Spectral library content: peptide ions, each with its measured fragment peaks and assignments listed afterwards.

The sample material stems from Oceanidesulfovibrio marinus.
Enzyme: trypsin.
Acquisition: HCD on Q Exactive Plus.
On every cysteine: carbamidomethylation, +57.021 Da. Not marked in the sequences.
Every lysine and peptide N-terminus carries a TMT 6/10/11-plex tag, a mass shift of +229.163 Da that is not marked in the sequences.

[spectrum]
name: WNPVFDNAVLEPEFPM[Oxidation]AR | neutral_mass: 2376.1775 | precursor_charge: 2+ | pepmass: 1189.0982
#  m/z  intensité  attribution
1  173.1490  3.7
2  175.1189  6.7  y1
3  175.1563  3.3
4  176.1593  5.5
5  220.6629  6.8
6  230.1700  28.1  tag ion
7  246.1556  3.0  y2
8  248.1805  3.6
9  301.2071  2.8
10  376.2751  3.2
11  388.2534  8.2  a1
12  402.2554  3.3
13  409.2197  2.6
14  416.2489  26.3  b1
15  426.2450  5.4  y4-CH4SO
16  473.2169  3.5  y4-NH3
17  490.2432  5.8  y4
18  501.3242  3.6
19  502.2925  6.1  a2
20  530.2919  45.2  b2
21  539.3404  2.6
22  573.3135  8.4  y5-CH4SO
23  637.3099  6.5  y5
24  648.3902  5.0
25  649.3954  6.8
26  698.4207  3.7  a4
27  726.4132  11.3  b4
28  761.4795  3.9
29  762.4803  6.5
30  799.4092  21.1  y7-CH4SO
31  815.5054  2.8
32  863.4072  15.6  y7
33  873.4815  5.1  b5
34  909.5504  3.7
35  910.5498  3.9
36  928.4529  4.0  y8-CH4SO
37  988.5093  19.0  b6
38  992.4530  2.9  y8
39  1041.5397  4.7  y9-CH4SO
40  1102.5529  3.4  b7
41  1105.5356  4.4  y9
42  1140.6053  2.9  y10-CH4SO
43  1148.5836  7.2
44  1157.0978  100.0  prec-CH4SO++
45  1173.5891  5.7  b8
46  1180.1371  2.8
47  1180.6122  6.4
48  1181.0854  5.6
49  1211.6422  3.0  y11-CH4SO
50  1272.6586  7.1  b9
51  1325.6899  8.5  y12-CH4SO
52  1385.7435  4.7  b10
53  1389.6763  6.1  y12
54  1466.7509  2.7
55  1467.7554  3.3
56  1468.7609  4.3
57  1514.7833  15.8  b11
58  1587.7738  4.1  y14-CH4SO
59  1741.8760  2.6
60  1783.9041  7.5  y16-CH4SO
61  1784.9054  9.7  y16-CH4SO 13C
62  1847.8843  3.9  y16
63  1897.9340  4.2  y17-CH4SO
64  2157.0681  2.6
Posterior probability: 0.99

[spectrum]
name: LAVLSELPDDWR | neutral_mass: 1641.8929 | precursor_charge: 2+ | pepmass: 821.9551
#  m/z  intensité  attribution
1  112.0869  1.2  immonium R-NH3
2  136.0755  3.9
3  158.0917  1.0  y1-NH3
4  159.0914  3.1  immonium W
5  175.1187  8.0  y1
6  176.1592  1.5
7  183.1489  2.0  LP-CO internal
8  211.1434  1.2  LP internal
9  220.1056  4.6
10  230.1698  15.1  tag ion
11  232.1398  1.7
12  263.1379  1.4
13  312.1913  1.2
14  315.2585  6.7  a1
15  328.1134  2.0  PDD internal
16  331.2171  3.3
17  343.2534  14.2  b1
18  344.1709  3.5  y2-NH3
19  361.1973  100.0  y2
20  376.2755  1.7
21  385.7156  1.2
22  386.2951  1.5  a2
23  414.2904  14.7  b2
24  416.3056  1.2
25  430.2391  1.1
26  431.2361  1.5
27  444.3006  9.3
28  445.3038  12.8
29  476.2244  11.2  y3
30  485.3636  2.7  a3
31  513.3584  15.1  b3
32  529.3901  1.1
33  530.3935  3.3
34  557.3853  11.3
35  558.3373  1.1
36  558.3882  28.3
37  559.3905  35.1
38  626.4427  10.1  b4
39  671.2781  3.0  y5-NH3
40  688.3041  3.8  y5
41  713.4747  4.5  b5
42  788.4367  1.9
43  790.4468  4.3
44  801.3870  5.4  y6
45  803.5155  1.2
46  812.9512  3.0  prec-H2O++
47  814.5229  1.3  a6
48  824.5078  2.4  b6-H2O
49  842.5177  12.7  b6
50  859.4720  3.5
51  930.4311  1.3  y7
52  955.6021  14.7  b7
53  972.5568  1.5
54  1017.4620  5.4  y8
55  1036.4534  1.5
56  1130.5442  6.5  y9
57  1167.6805  3.5  b9
58  1229.6160  2.9  y10
59  1282.7070  19.1  b10
60  1300.6536  6.9  y11
61  1413.7385  1.6
62  1484.7819  2.2
63  1485.7764  4.8
64  1488.7804  2.8
Posterior probability: 0.99

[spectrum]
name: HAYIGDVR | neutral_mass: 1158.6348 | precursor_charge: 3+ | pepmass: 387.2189
#  m/z  intensité  attribution
1  110.0715  22.3  immonium H
2  115.0865  3.0
3  136.0756  86.5  immonium Y
4  142.0972  2.8
5  158.0923  7.1  y1-NH3
6  170.1206  8.8
7  175.1188  32.2  y1
8  175.1560  2.4
9  176.1593  3.5
10  181.0604  3.1
11  184.1182  11.7  b1++
12  193.0970  3.1
13  207.1128  4.6
14  219.6366  7.6  b2++
15  221.7599  5.5
16  222.1028  2.3
17  230.1701  19.1  tag ion
18  234.6419  15.5
19  235.0746  2.8
20  248.1801  5.3
21  248.6395  9.2
22  249.1589  4.9
23  256.5862  5.4
24  257.1601  7.6  y2-NH3
25  272.1715  8.3
26  274.1869  100.0  y2
27  277.1498  4.9
28  278.5992  3.4
29  286.1379  2.4  IGD internal
30  287.1705  28.5
31  301.1689  4.9  b3++
32  301.2064  2.4
33  325.1644  3.5
34  331.2165  3.6
35  334.1967  3.2
36  334.6980  3.9
37  339.2329  5.5  a1
38  344.6830  2.9
39  355.0697  6.8
40  358.1858  6.9
41  358.6786  2.6
42  359.2125  7.8
43  366.1718  3.4
44  367.2285  40.9  b1
45  372.2436  4.4
46  376.2749  5.5
47  380.8958  4.3
48  410.2701  4.4  a2
49  433.2970  2.6
50  438.2656  52.9  b2
51  444.2922  9.8
52  446.2352  23.5  y4
53  463.3072  8.1
54  474.2658  2.7
55  476.2697  2.5
56  504.2649  5.9
57  541.3173  4.0
58  543.3435  4.4
59  553.2917  3.4
60  559.3196  18.8  y5
61  573.3338  5.0  a3
62  601.3284  19.4  b3
63  607.3547  3.1
64  664.3760  3.4
Posterior probability: 0.98

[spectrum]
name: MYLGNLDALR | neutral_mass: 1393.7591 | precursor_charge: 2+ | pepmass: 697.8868
#  m/z  intensité  attribution
1  100.1124  16.3
2  110.0714  22.5
3  115.0865  4.2
4  120.0808  25.9
5  136.0755  24.6  immonium Y
6  150.0580  4.6
7  156.1127  4.8
8  158.0921  11.4  y1-NH3
9  166.0531  6.8
10  175.1187  72.1  y1
11  185.1281  5.7  AL internal
12  230.1698  68.4  tag ion
13  239.0942  4.1
14  248.1238  7.2
15  248.1802  6.6
16  251.1051  5.5
17  267.0996  5.2
18  271.1758  10.0  y2-NH3
19  272.1706  6.5
20  285.1429  10.6
21  288.2018  4.9  y2
22  329.2375  5.7
23  333.2151  15.1  a1
24  342.2133  6.6  y3-NH3
25  356.1807  14.0
26  359.2392  100.0  y3
27  361.2097  33.4  b1
28  376.2745  21.5
29  423.2205  12.6
30  461.2582  4.5
31  469.2643  4.8
32  473.7448  7.6
33  489.3588  4.9
34  496.2769  4.9  a2
35  524.2734  23.4  b2
36  547.2731  5.2
37  603.7845  9.6
38  609.3055  5.9
39  612.7893  16.2
40  637.3580  19.7  b3
41  643.3969  7.9
42  647.3892  4.5
43  665.8695  38.6
44  688.8797  8.4  prec-H2O++
45  689.3760  11.0  prec-NH3++
46  694.3812  7.1  b4
47  708.3753  14.6
48  756.4817  11.3
49  758.4153  11.6  y7
50  808.4213  18.0  b5
51  869.5618  4.4
52  871.4982  10.8  y8
53  921.5076  6.0  b6
54  925.4320  4.7
55  984.5870  4.6
56  1034.5621  24.3  y9
57  1036.5332  44.4  b7
58  1107.5687  12.1  b8
59  1147.6533  4.8
60  1165.6005  11.6
61  1220.6479  7.7  b9
62  1236.6366  17.7
63  1237.6406  23.3
64  1239.6490  20.7
Posterior probability: 0.99

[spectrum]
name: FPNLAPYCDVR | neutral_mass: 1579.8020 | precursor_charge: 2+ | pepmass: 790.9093
#  m/z  intensité  attribution
1  112.0872  1.3  immonium R-NH3
2  120.0809  2.6  immonium F
3  133.8385  1.2
4  136.0758  1.4  immonium Y
5  142.0971  1.5
6  157.1084  1.2  y1-H2O
7  158.0923  3.0  y1-NH3
8  173.1493  2.5
9  175.1188  16.4  y1
10  175.1562  1.7
11  176.1596  4.3
12  186.0874  2.4
13  188.1596  2.1
14  212.1029  3.9  PN internal
15  229.1665  1.3
16  229.1859  1.3
17  230.1700  50.9  tag ion
18  233.1283  1.4  PY-CO internal
19  248.1807  1.6
20  257.1238  2.2
21  257.1606  3.7  y2-NH3
22  261.1235  1.8  PY internal
23  274.1870  100.0  y2
24  276.0649  1.1  CD internal
25  283.1402  1.9
26  325.1872  3.1  PNL internal
27  349.2431  27.8  a1
28  365.2380  1.5
29  376.2745  3.0
30  377.2380  59.8  b1
31  396.2236  3.4  PNLA internal
32  421.1530  1.5  PYC internal
33  443.7448  2.2
34  473.3272  2.4
35  532.2166  1.1  y4-NH3
36  536.1808  6.1  PYCD internal
37  541.8053  1.4
38  555.8026  2.2
39  588.3338  4.9  b3
40  602.7910  1.3  y10++
41  635.2499  1.3  PYCDV internal
42  673.4240  3.6  a4
43  701.4177  8.7  b4
44  727.4079  1.7
45  744.4661  2.0
46  745.4006  1.4
47  759.9099  1.3
48  772.4554  20.1  b5
49  782.3944  3.7  prec-NH3++
50  809.3610  9.0  y6
51  880.3984  4.5  y7
52  926.4431  1.3
53  931.3961  2.0
54  993.4828  2.3  y8
55  1032.5642  1.1  b7
56  1107.5221  1.8  y9
57  1187.5481  1.4  y10-NH3
58  1204.5779  33.4  y10
59  1307.6299  14.1  b9
60  1351.6442  3.6
61  1406.6831  1.5
62  1422.6824  3.3
63  1423.6816  8.6
64  1426.6902  4.2
Posterior probability: 0.99